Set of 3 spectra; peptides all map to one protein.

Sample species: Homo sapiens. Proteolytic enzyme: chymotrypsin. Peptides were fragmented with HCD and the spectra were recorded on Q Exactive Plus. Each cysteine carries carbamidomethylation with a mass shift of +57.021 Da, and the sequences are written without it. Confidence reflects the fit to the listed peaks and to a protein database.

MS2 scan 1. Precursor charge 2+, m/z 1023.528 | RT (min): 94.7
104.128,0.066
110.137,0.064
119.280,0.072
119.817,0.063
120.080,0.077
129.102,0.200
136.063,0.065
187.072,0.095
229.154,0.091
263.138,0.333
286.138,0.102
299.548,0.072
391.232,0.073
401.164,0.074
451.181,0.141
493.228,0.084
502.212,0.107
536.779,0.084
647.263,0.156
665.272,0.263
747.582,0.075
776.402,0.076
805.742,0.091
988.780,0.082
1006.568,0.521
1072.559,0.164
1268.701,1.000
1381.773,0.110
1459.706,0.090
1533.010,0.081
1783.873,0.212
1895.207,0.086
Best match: DAVDTYIPVPARDLEKPF
Estimated confidence: firm, 99%
Ion assignments:
mz,ion
120.080,immonium F
187.072,b(2)
263.138,y(2)
286.138,b(3)
391.232,y(3)
401.164,b(4)
493.228,int(DTYI)
502.212,b(5)
647.263,b(6)-H2O
665.272,b(6)
1072.559,y(9)
1268.701,y(11)
1381.773,y(12)

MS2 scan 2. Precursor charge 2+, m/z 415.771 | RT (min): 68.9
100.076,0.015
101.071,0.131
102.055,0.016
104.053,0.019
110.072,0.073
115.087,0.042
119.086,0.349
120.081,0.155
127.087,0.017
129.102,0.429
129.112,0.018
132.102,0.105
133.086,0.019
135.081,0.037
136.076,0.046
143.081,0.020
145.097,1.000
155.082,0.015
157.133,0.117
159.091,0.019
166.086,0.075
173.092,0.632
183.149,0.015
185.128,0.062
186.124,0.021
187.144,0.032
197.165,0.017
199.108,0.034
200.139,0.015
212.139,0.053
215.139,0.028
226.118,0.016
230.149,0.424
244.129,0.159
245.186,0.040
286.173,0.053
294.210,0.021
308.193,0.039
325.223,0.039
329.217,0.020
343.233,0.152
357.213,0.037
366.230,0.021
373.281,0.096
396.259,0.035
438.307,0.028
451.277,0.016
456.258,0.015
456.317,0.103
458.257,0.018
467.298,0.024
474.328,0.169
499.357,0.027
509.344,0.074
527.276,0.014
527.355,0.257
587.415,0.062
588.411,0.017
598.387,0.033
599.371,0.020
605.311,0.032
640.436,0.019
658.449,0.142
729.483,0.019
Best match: TAAITKIL
Estimated confidence: firm, 99%
Ion assignments:
mz,ion
115.087,int(AA-CO)
132.102,y(1)
143.081,int(AA)
145.097,a(2)
155.082,b(2)-H2O
157.133,int(AI-CO)
173.092,b(2)
185.128,int(AI)
187.144,int(IT-CO)
212.139,int(TK-H2O)
215.139,int(IT)
226.118,b(3)-H2O
230.149,int(TK)
244.129,b(3)
245.186,y(2)
286.173,int(AIT)
294.210,y(5)(2+)
325.223,int(ITK-H2O)
329.217,a(4)
343.233,int(ITK)
357.213,b(4)
373.281,y(3)
456.317,y(4)-H2O
458.257,b(5)
474.328,y(4)
587.415,y(5)
640.436,y(6)-H2O
658.449,y(6)
729.483,y(7)

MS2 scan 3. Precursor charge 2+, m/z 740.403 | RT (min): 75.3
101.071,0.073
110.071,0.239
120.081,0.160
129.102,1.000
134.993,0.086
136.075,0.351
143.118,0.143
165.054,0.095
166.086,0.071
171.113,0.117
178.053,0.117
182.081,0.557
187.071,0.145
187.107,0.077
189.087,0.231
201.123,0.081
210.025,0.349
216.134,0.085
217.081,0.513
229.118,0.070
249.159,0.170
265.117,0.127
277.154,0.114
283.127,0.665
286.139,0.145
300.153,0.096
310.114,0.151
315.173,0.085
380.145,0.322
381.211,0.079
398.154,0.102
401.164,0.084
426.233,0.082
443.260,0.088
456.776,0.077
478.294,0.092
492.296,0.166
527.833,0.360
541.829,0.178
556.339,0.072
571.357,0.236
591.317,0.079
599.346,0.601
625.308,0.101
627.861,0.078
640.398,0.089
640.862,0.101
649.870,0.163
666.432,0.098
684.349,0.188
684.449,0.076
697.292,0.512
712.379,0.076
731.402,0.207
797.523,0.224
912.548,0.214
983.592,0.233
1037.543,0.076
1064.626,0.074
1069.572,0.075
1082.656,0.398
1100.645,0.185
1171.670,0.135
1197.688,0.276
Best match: KSVQKLLDAVDTY
Estimated confidence: firm, 99%
Ion assignments:
mz,ion
101.071,immonium Q
136.075,immonium Y
143.118,int(AV-CO)
171.113,int(AV)
182.081,y(1)
187.071,int(DA)
187.107,int(SV)
189.087,int(DT-CO)
201.123,int(LD-CO)
216.134,b(2)
217.081,int(DT)
229.118,int(LD)
265.117,y(2)-H2O
283.127,y(2)
286.139,int(DAV)
300.153,int(LDA)
380.145,y(3)-H2O
398.154,y(3)
401.164,int(DAVD)
426.233,b(4)-NH3
443.260,b(4)
456.776,b(8)(2+)
492.296,b(9)(2+)
541.829,b(10)(2+)
571.357,b(5)
599.346,b(11)(2+)
640.862,b(12)-H2O(2+)
649.870,b(12)(2+)
666.432,b(6)-H2O
684.449,b(6)
731.402,p-H2O(2+)
797.523,b(7)
912.548,b(8)
983.592,b(9)
1037.543,y(9)
1064.626,b(10)-H2O
1082.656,b(10)
1197.688,b(11)

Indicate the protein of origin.
Elongation factor Tu, mitochondrial (TUFM, P49411).

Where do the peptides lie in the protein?
TAAITKIL (77-84), KSVQKLLDAVDTY (237-249), DAVDTYIPVPARDLEKPF (244-261).

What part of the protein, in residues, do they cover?
Coverage by residue: 33 of 455 (7%).